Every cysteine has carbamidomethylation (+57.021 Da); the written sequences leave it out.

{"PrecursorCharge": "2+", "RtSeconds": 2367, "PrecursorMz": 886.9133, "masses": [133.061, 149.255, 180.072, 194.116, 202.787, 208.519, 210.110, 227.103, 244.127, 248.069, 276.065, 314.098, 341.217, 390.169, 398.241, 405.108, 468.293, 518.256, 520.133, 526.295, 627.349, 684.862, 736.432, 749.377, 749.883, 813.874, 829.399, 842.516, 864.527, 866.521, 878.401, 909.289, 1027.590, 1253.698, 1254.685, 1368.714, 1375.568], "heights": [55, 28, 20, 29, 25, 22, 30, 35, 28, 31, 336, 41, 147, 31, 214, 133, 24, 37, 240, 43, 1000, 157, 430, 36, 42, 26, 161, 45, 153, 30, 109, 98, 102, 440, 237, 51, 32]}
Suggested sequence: DCEDPEYKPLQGPPK, 99%
Molecular formula: C77H117N19O27S | Explained intensity: 86% | Bond coverage: 10 of 14
Peak assignments:
227.103  int. PE
248.069  a2
276.065  b2
341.217  y3
398.241  y4
405.108  b3
518.256  int. PEYK
520.133  b4
526.295  y5
627.349  y11++
684.862  y12++
736.432  y7
749.377  y13++
749.883  y13++ isotope
829.399  y14++
864.527  y8
878.401  parent-NH3++
909.289  b7
1027.590  y9
1253.698  y11
1368.714  y12
1375.568  b11

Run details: The biological source of the sample is Homo sapiens. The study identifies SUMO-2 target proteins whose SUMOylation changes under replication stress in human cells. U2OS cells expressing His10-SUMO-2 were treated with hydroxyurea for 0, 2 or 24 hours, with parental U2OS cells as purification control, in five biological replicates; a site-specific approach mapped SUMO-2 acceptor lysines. Experimental condition: strain: U2OS; extract: His10-SUMO-2 conjugate purification (denaturing). Cleaved with trypsin. MS2 fragmentation method: HCD.